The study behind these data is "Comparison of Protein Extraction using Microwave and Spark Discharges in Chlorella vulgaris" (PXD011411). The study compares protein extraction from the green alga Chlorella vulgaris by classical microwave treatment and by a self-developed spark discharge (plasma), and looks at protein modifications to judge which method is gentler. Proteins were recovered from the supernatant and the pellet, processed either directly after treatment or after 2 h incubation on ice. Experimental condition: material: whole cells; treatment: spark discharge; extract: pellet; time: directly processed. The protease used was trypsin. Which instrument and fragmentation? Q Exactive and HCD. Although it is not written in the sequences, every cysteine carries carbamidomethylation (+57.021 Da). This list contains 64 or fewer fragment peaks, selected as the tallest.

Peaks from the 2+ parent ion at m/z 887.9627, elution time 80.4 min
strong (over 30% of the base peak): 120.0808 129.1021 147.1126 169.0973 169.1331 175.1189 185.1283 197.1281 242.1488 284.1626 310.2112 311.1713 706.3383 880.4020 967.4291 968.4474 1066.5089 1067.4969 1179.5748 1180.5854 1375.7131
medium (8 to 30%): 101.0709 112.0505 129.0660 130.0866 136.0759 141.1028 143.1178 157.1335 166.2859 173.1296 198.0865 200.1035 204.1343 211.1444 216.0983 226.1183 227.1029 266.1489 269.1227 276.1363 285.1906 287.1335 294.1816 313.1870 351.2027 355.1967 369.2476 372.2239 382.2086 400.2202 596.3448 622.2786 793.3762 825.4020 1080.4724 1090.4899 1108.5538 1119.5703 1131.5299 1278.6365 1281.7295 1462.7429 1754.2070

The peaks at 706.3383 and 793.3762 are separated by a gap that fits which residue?
Observed 87.0379, residue mass 87.0320, matched to serine (S).

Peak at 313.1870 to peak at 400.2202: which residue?
Measured gap 87.0332 versus residue mass 87.0320: a match to serine (S).

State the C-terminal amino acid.
Lysine [K].

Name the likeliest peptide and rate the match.
1. LAGASPVIVSSSPEEGFK, probability 0.99

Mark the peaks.
101.0709 is internal AG-CO; 120.0808 is imm F; 129.0660 is internal AG; 129.1021 is y1-H2O+; 130.0866 is y1-NH3+; 147.1126 is y1+; 157.1335 is a2+; 169.1331 is internal PV-CO; 185.1283 is b2+; 197.1281 is internal PV; 198.0865 is internal GAS-H2O; 200.1035 is internal AGA; 216.0983 is internal GAS; 227.1029 is internal PE; 242.1488 is b3+; 266.1489 is internal SPV-H2O; 284.1626 is internal SPV; 285.1906 is a4+; 287.1335 is internal AGAS; 294.1816 is y2+; 310.2112 is internal PVI; 313.1870 is b4+; 351.2027 is y3+; 355.1967 is internal ASPV; 372.2239 is a5+; 382.2086 is b5-H2O+; 400.2202 is b5+; 596.3448 is b7+; 706.3383 is y6+; 793.3762 is y7+; 880.4020 is y8+; 967.4291 is y9+; 1066.5089 is y10+; 1179.5748 is y11+; 1180.5854 is y11+ isotope; 1278.6365 is y12+; 1375.7131 is y13+; 1462.7429 is y14+

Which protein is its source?
Aminotransferase class I/classII large domain-containing protein (D9Q98_003362, A0A9D4TSH0), residues 178 to 195.

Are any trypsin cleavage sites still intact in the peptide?
There are none.

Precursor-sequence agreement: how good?
The calculated m/z comes out at 887.9647, for an error of -2.3 ppm.

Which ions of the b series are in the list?
b2, b3, b4, b5 and b7.